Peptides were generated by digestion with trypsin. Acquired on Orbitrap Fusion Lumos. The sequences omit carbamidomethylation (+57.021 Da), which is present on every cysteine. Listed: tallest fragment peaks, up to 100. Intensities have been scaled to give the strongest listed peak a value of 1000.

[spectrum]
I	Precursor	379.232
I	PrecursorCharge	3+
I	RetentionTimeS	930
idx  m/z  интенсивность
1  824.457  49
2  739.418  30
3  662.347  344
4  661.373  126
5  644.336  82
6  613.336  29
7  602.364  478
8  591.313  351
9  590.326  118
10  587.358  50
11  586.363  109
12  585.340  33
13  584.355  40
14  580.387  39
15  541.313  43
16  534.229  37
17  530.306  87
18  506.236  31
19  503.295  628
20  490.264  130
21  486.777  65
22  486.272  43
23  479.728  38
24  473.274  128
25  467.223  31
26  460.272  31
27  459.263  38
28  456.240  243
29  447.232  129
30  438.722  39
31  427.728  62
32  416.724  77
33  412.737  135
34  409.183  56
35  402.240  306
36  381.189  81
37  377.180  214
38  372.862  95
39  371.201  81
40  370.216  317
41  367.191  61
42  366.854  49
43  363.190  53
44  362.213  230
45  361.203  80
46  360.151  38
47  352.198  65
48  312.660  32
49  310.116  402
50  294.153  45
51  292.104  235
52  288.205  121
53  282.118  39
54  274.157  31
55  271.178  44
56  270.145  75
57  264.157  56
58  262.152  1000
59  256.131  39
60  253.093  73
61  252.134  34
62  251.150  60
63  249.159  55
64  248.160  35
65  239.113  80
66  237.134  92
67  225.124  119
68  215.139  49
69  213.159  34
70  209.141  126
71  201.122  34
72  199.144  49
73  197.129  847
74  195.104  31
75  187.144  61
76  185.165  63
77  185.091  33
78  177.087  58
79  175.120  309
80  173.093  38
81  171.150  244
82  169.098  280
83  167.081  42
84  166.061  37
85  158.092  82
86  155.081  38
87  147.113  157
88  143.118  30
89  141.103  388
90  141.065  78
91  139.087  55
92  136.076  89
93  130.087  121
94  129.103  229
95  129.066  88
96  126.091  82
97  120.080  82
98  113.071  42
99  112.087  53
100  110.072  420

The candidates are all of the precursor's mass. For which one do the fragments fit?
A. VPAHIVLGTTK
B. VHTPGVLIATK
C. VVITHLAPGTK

Option C. A count of matched b and y ions gives 3 for A, 3 for B and 9 for C.

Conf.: almost certain, 99%
What each peak is:
- 147.11: y1+
- 248.16: y2+
- 402.24: y4+
- 473.27: y5+
- 586.36: y6+
- 362.21: y7++
- 824.46: y8+
- 412.74: y8++
- 199.14: b2+
- 129.10: y1-H2O+
- 130.09: y1-NH3+
- 456.24: y5-NH3+
- 460.27: y9-H2O++
- 171.15: a2+
- 110.07: H immonium